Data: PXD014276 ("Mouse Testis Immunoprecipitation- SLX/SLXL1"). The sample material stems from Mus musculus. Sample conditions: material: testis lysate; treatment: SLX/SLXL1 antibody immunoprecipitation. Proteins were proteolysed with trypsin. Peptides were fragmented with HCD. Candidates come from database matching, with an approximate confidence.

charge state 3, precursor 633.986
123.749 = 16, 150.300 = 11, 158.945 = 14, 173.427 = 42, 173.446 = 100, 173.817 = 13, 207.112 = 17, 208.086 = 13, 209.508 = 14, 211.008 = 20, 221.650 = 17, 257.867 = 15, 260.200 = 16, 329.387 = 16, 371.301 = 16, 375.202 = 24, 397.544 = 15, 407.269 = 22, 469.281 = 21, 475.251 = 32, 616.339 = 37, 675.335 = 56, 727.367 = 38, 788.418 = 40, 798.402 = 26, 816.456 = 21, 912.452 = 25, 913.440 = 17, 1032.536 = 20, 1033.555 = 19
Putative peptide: RQALEEANAELAEAQEK
Confidence: very likely, 90%
Calculated mass: 1898.9334 Da | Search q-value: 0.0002 | Protein: Dynein axonemal heavy chain 17 (Dnah17, Q69Z23) | Stretches of unproven order: R1-L4, A9-E10, A12-E13, A14-K17
Marked peaks:
- 469.281: b(4)
- 475.251: y(4)
- 675.335: y(6)
- 727.367: b(6)
- 788.418: y(7)
- 798.402: b(7)
- 912.452: b(8)